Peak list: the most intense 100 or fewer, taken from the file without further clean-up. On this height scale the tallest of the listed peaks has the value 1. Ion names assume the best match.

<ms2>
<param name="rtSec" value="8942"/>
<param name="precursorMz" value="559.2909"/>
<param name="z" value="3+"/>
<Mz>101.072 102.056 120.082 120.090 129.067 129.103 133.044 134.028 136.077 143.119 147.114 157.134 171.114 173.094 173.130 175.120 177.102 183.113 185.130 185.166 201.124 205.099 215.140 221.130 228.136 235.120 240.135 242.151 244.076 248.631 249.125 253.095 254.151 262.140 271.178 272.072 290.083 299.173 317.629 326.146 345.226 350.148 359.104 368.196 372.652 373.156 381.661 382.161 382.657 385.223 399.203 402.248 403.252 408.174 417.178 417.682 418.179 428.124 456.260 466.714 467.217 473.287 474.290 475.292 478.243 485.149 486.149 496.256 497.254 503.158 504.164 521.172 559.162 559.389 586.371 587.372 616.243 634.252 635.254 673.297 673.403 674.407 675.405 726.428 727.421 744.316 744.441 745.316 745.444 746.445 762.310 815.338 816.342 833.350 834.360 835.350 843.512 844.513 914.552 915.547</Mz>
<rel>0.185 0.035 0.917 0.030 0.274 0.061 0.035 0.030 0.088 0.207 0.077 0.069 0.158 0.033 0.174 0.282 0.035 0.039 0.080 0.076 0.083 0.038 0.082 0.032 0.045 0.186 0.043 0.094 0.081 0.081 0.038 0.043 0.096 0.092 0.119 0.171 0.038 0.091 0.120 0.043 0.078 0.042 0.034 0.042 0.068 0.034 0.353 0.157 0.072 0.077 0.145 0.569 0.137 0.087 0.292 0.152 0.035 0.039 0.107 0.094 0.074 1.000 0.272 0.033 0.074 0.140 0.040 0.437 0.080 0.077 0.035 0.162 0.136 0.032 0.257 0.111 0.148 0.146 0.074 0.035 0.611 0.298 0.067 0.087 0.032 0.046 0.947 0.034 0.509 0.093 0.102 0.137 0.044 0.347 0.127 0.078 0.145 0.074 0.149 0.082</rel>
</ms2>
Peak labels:
y(1) +R	175.120
y(3) +GI	345.226
y(4) +G	402.248
y(5) +A	473.287
y(6) +I	586.371
y(7) +S	673.403
y(8) +A	744.441
y(9) +V	843.512
y(10) +A	914.552
b(2) +Q(+0.98)C(+57.02)	290.083
b(5) +SSG	521.172
b(6) +L	634.252
b(7) +Q	762.310
b(8) +A	833.350
y(2)-NH3	271.178
y(4)-NH3	385.223
y(5)-NH3	456.260
y(8)-H2O	726.428
y(8)-NH3	727.421
b(2)-H2O	272.072
b(3)-H2O	359.104
b(5)-H2O	503.158
b(6)-H2O	616.243
b(8)-H2O	815.338
a(1)	102.056
int. AG	129.067
int. GL-CO	143.119
int. IA-CO	157.134
int. GL	171.114
int. SI-CO	173.130
int. SI-H2O	183.113
int. IA	185.130
int. SI	201.124
int. GGI	228.136
int. LQ	242.151
int. GLQ	299.173
immonium Q	101.072
immonium C(cam)	133.044
y(4) M+1	403.252
y(5) M+1	474.290
y(5) M+2	475.292
b(5)-H2O M+1	504.164
y(6) M+1	587.372
b(6) M+1	635.254
y(7) M+1	674.407
y(7) M+2	675.405
y(8) M+1	745.444
y(8) M+2	746.445
b(8)-H2O M+1	816.342
b(8) M+1	834.360
y(9) M+1	844.513
y(10) M+1	915.547
Candidate: Q(+0.98)C(+57.02)SSGLQAVASIAGGIR (confident)
Modifications: deamidation on Q1 and carbamidomethylation on C2; Theoretical neutral mass: 1674.8359 Da; Precursor error: +8.9 ppm; Share of listed intensity explained: 65%; Protein match: 3-ketoacyl-CoA thiolase, peroxisomal (ACAA1, P09110); Species: Homo sapiens; Neutral mass: 1674.851 Da

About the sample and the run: Taxon: Homo sapiens. Sample conditions: method: Q Exactive, LC-MS/MS. The protease used was trypsin. Method used for fragmentation: HCD.